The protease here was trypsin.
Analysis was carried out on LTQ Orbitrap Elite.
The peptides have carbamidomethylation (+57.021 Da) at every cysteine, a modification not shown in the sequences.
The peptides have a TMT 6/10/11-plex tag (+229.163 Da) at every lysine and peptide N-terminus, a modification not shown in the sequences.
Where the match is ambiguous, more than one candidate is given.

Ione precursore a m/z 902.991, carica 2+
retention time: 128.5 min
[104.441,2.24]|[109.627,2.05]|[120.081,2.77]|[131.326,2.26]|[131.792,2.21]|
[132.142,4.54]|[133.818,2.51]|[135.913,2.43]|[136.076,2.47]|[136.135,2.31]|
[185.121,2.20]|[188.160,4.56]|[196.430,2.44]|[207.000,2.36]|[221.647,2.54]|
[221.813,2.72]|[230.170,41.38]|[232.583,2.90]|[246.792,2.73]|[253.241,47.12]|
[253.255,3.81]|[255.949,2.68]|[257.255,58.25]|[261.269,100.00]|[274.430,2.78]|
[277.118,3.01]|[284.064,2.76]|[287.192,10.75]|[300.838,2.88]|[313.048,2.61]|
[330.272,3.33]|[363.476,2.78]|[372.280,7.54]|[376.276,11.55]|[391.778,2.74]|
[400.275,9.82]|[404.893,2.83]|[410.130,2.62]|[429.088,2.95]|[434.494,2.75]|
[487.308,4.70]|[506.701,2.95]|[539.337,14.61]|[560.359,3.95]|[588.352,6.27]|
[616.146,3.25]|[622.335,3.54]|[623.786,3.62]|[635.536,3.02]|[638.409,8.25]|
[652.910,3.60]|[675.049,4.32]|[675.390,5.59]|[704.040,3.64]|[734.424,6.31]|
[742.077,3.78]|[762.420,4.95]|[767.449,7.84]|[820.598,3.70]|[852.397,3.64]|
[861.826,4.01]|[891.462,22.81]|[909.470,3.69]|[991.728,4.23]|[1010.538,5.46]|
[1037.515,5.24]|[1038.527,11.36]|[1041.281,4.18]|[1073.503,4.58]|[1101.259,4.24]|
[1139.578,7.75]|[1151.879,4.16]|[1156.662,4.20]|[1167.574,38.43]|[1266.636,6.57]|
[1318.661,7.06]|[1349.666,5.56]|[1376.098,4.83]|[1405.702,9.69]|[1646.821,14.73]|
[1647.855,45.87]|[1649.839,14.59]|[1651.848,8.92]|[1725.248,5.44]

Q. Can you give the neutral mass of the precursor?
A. Mass (neutral) 1803.967 Da, computed as (m/z − 1.00728) × 2.

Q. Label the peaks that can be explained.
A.
- Imm-F, 120.081
- Imm-Y, 136.076
- tag ion, 230.170
- b1, 287.192
- a2, 372.280
- y1, 376.276
- b2, 400.275
- b3, 487.308
- y2, 539.337
- a4, 560.359
- b4, 588.352
- y3, 638.409
- b5, 675.390
- a6, 734.424
- b6, 762.420
- y4, 767.449
- b7, 891.462
- a8, 1010.538
- b8, 1038.527
- a9, 1139.578
- b9, 1167.574
- b10, 1266.636
- y9, 1318.661
- y10, 1405.702

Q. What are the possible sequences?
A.
- GISTSSEFEVYK - 99%

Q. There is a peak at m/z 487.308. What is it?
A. The annotation at m/z 487.308 is b3, which stands for the first 3 residues (GIS), charge 1+.

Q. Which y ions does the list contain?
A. y1, y2, y3, y4, y9 and y10.

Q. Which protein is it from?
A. DEP domain-containing protein (MGAL_10B033962, A0A8B6E0F9), residues 297 to 308.

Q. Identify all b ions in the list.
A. b1, b2, b3, b4, b5, b6, b7, b8, b9 and b10.